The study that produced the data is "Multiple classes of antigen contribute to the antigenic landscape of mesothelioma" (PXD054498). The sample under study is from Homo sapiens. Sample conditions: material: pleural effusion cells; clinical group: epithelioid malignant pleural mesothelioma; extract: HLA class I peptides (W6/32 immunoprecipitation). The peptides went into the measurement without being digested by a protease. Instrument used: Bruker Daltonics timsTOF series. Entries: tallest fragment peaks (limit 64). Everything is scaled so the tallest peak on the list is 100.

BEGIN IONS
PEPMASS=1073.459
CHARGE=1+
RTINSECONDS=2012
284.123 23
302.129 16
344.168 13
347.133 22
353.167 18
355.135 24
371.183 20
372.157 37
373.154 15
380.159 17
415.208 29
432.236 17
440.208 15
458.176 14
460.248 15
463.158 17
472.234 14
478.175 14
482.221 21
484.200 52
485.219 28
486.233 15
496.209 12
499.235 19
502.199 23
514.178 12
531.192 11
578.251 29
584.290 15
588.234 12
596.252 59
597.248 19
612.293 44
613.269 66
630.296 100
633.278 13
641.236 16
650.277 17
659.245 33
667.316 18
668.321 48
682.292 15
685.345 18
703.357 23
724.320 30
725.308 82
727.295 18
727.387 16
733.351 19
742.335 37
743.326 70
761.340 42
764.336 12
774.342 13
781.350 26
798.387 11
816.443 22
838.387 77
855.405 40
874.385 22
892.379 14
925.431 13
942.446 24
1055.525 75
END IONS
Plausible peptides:
1. ATELQSMMY (0.99)
Modified residues: none
Molecular formula: C45H72N10O16S2
Share of listed intensity explained: 31%
Protein: Transcription initiation protein SPT3 homolog (SUPT3H, O75486)
Protein positions: 27-35
Protein's organism: Homo sapiens
Observed mass: 1072.452 Da
Annotation:
302.129 → b3
347.133 → int QSM
415.208 → b4
472.234 → int TELQ
478.175 → int QSMM
531.192 → y4
612.293 → b6-H2O
613.269 → b6-NH3
630.296 → b6
641.236 → y5-H2O
659.245 → y5
733.351 → a7
743.326 → b7-H2O
761.340 → b7
874.385 → b8-H2O
892.379 → b8
Likely also present: QEIQDQLSL (1+), giving b3 371.183, y6 703.357, b6 742.335, y7 816.443, b7 855.405, b8 942.446